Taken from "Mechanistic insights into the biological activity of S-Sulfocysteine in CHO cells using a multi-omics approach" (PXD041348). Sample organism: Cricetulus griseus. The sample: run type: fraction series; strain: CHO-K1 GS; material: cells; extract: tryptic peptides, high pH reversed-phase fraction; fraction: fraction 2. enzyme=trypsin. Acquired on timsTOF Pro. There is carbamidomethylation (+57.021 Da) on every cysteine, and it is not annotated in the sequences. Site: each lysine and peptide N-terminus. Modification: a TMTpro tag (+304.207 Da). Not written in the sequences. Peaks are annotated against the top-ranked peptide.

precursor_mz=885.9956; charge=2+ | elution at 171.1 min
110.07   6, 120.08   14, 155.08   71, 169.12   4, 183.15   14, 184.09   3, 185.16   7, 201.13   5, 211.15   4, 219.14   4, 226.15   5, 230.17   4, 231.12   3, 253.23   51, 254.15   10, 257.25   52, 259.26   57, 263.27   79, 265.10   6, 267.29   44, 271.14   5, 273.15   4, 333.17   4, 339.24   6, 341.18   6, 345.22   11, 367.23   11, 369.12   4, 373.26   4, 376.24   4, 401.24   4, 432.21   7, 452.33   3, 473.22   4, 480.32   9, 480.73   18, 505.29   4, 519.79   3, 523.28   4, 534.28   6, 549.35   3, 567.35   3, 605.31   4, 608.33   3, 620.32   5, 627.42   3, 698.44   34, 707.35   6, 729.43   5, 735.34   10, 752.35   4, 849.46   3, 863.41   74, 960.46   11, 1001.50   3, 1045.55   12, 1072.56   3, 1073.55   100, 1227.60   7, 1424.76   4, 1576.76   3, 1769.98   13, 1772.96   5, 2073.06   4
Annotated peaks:
- 219.14: y2 +SL
- 698.44: y7
- 505.29: b2 +AE
- 620.32: b3 +D
- 735.34: b4 +D
- 863.41: b5 +Q
- 960.46: b6 +P
- 1073.55: b7 +L
- 1227.60: b9 +PG
- 201.13: y2-H2O
- 707.35: a4
- 1045.55: a7
- 254.15: internal-PGV
- 367.23: internal-LPGV
- 567.35: internal-PGVLLS
Putative IDs:
- AEDDQPLPGVLLSL [99%]
PTMs: only the fixed ones
Elemental formula: C73[13C]7H132N16[15N]2O26
Theoretical neutral mass: 1769.9736 Da
Explained intensity: 33%
Cleavages seen: 8 of 13
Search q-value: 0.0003
Protein match: Nodal modulator 1 (LOC100752363, A0A3L7HFY2)
Protein positions: 879-892
Peptide ends: one end was not made by the enzyme
Residues whose order the peaks leave open: A1-E2, P8-G9, V10-L12, S13-L14